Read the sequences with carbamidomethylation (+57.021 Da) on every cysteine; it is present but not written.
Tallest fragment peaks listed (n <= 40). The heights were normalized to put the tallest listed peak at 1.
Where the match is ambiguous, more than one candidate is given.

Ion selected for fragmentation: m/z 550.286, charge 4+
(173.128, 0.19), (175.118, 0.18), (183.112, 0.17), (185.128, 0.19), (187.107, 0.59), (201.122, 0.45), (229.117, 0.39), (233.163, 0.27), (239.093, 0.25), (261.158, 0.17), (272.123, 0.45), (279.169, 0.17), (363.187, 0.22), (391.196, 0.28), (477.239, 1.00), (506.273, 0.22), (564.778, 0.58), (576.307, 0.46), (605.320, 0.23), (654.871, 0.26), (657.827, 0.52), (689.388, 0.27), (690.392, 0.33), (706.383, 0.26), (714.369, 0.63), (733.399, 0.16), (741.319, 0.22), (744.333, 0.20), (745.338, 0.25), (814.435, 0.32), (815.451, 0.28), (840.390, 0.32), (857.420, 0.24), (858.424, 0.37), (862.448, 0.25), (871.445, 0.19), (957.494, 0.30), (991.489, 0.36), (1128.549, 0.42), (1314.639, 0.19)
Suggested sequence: IDVENSLLSVHEEKIESEK [very high]
Theoretical neutral mass: 2197.1114 Da
Share of listed intensity explained: 37%
Bond coverage: 10 of 18
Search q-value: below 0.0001
From protein: Large ribosomal subunit protein mL46 (MEDL_8385, A0A8S3QBV8)
Position in protein: 67-85
Precursor neutral mass: 2197.115 Da
Residues whose order the peaks leave open: I1-D2, V3-E4, S6-L7, S9-V10, K14-E16, S17-K19
Explained peaks: y12++ 714.369, y9++ 564.778, y11++ 657.827, a2 201.122, y9 1128.549, b2 229.117, y8 991.489, y14++ 814.435, y7 862.448, y3 363.187, y15++ 871.445, y11 1314.639, y6 733.399
Apparently also in the isolation window: KEEIDEIVLVGGSTR/3 at m/z 548.96, with y1 175.118, y5 477.239, y6 576.307, y7 689.388, b6 744.333, b7 857.420

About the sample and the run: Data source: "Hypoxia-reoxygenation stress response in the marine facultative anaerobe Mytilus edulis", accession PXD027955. Species: Mytilus edulis. Experimental condition: material: digestive gland mitochondria; extract: phosphoprotein enrichment; treatment: hypoxia-reoxygenation (10 min anoxia, 15 min reoxygenation). Protease: trypsin. Instrument = Q Exactive.